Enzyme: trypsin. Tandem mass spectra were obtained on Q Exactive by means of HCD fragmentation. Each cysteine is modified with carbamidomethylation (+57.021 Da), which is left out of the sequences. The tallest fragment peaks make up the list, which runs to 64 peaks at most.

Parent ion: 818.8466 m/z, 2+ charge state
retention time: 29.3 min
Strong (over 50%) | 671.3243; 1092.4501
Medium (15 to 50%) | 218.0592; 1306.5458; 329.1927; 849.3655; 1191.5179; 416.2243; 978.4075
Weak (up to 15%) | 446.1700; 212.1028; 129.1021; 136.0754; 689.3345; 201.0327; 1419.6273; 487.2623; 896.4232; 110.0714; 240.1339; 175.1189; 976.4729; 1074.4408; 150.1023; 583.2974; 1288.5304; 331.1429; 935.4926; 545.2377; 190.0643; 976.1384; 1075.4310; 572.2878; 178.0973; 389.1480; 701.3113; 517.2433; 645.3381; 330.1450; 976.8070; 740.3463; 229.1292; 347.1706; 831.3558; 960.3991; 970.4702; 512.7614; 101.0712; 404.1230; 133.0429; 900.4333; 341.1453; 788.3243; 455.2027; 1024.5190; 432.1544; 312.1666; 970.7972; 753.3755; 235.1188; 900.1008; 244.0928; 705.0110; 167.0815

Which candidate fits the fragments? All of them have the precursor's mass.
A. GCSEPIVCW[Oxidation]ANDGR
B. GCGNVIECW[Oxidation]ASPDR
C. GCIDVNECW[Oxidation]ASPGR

C, namely GCIDVNECW[Oxidation]ASPGR.

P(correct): 90%
Peak annotations:
175.1189 y1
329.1927 y3
416.2243 y4
487.2623 y5
689.3345 y6
849.3655 y7
978.4075 y8
1092.4501 y9
1191.5179 y10
1306.5458 y11
1419.6273 y12
218.0592 b2
331.1429 b3
446.1700 b4
545.2377 b5
788.3243 b7
312.1666 y3-NH3
671.3243 y6-H2O
831.3558 y7-H2O
960.3991 y8-H2O
1074.4408 y9-H2O
1075.4310 y9-NH3
1288.5304 y11-H2O
701.3113 y12-H2O^2
190.0643 a2
517.2433 a5
244.0928 int. NE
389.1480 int. CID
404.1230 int. NEC
133.0429 immonium C(cam)